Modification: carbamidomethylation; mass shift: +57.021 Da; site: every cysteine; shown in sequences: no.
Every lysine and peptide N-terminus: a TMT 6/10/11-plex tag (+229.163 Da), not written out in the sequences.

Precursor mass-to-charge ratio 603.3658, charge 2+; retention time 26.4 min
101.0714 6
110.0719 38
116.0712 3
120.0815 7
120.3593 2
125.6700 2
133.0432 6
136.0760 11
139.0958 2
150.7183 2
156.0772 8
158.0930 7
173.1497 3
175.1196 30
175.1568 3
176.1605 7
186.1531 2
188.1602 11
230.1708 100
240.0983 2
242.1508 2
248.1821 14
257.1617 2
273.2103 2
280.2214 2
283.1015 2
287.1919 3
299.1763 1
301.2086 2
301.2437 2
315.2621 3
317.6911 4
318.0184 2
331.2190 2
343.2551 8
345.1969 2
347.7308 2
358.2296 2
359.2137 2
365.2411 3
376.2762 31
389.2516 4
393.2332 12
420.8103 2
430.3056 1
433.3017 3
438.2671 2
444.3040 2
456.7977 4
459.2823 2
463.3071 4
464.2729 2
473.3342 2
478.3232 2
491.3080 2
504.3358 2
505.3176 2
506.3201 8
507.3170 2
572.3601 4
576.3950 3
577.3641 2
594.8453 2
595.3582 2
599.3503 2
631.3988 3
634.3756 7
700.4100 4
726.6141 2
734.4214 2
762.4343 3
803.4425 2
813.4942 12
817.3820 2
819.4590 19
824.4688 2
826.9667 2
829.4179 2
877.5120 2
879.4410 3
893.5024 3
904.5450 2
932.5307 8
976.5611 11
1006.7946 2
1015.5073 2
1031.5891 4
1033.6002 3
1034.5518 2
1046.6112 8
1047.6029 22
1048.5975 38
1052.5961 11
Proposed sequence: YIQQGLVR 99%
Mods: only the fixed ones
Formula: C52[13C]4H93N14[15N]O14
Calculated mass: 1204.7131 Da
Explained intensity: 41%
Backbone bonds with an ion: 7 of 7
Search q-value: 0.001
Source protein: Guanine nucleotide exchange factor for Rab-3A (RAB3IL1, Q8TBN0)
Species: Homo sapiens
Stretches of unproven order: none
Interpreted peaks: 101.07 (imm. Q), 136.08 (imm. Y), 158.09 (y1-NH3), 175.12 (y1), 230.17 (cleaved tag), 257.16 (y2-NH3), 365.24 (a1), 393.23 (b1), 478.32 (a2), 506.32 (b2), 572.36 (y5), 594.85 (parent-NH3^2), 634.38 (b3), 700.41 (y6), 762.43 (b4), 813.49 (y7), 819.46 (b5), 904.55 (a6), 932.53 (b6), 1031.59 (b7)

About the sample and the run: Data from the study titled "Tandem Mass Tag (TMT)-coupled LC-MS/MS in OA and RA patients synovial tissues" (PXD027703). organism=Homo sapiens. Digest: trypsin. Fragmentation by HCD; spectra measured on Q Exactive.